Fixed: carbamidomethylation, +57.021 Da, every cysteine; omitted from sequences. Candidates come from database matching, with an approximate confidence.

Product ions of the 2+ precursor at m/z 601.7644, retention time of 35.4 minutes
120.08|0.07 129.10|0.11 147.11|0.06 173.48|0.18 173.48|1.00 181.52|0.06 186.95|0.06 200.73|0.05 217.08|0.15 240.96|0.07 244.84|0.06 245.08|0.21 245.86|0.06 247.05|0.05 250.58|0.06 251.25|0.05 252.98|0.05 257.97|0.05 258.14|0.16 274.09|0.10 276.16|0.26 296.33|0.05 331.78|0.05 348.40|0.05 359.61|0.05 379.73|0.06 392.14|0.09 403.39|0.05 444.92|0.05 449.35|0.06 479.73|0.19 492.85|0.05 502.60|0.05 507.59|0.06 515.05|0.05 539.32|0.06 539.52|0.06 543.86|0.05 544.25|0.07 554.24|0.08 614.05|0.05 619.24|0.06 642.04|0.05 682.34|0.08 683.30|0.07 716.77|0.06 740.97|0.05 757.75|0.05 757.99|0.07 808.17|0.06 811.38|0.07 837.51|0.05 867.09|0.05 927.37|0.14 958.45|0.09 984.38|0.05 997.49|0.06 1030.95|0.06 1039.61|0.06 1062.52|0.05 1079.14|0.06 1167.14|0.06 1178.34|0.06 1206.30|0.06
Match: DEFEKYDEK (99%)
Modified residues: none
Formula: C53H75N11O21
Precursor error: +0.3 ppm
Backbone bonds with an ion: 7 of 8
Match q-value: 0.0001
From protein: Phosphomannomutase (CHLRE_14g626900v5, A0A2K3CYC9)
Location: 141-149
Organism: Chlamydomonas reinhardtii
Measured neutral mass: 1201.514 Da
Order taken from the database: Y6-D7
Ions assigned: 147.11: y1, 276.16: y2, 554.24: y4, 682.34: y5, 811.38: y6, 958.45: y7, 479.73: y7++, 544.25: y8++, 245.08: b2, 392.14: b3, 927.37: b7, 129.10: y1-H2O, 258.14: y2-H2O, 217.08: a2, 120.08: imm(F)

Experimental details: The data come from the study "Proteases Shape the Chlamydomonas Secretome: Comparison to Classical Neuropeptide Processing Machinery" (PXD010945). Sample origin: Chlamydomonas reinhardtii. Digestion protease: trypsin. Fragmentation: HCD; instrument: Orbitrap Fusion.